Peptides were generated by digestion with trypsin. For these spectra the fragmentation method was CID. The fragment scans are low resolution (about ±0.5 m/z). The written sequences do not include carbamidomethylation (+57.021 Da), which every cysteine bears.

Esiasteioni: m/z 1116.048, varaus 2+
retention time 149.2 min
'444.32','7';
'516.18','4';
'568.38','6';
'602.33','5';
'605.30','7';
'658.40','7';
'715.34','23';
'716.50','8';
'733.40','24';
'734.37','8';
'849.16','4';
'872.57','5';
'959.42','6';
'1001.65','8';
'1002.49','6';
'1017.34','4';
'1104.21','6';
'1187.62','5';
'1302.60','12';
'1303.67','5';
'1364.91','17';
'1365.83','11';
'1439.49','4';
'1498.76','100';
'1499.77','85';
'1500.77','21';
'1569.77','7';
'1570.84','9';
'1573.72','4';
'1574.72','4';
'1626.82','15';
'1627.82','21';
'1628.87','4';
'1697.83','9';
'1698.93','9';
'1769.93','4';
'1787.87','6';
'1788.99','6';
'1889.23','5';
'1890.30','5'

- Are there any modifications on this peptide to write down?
  No reportable modification.

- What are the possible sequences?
  DIFSAAGAPVDWEDVDVTPVK
Probability: 99%

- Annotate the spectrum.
  y4 = 444.32, b5-H2O = 516.18, b6 = 605.30, y6 = 658.40, b8-H2O = 715.34, b8-H2O M+1 = 716.50, b8 = 733.40, b8 M+1 = 734.37, y8 = 872.57, y9 = 1001.65, y9 M+1 = 1002.49, y10 = 1187.62, y11 = 1302.60, y11 M+1 = 1303.67, y13 = 1498.76, y13 M+1 = 1499.77, y14 = 1569.77, y14 M+1 = 1570.84, b15 = 1573.72, b15 M+1 = 1574.72, y15 = 1626.82, y16 = 1697.83, y16 M+1 = 1698.93, b17-H2O = 1769.93, b17 = 1787.87, b17 M+1 = 1788.99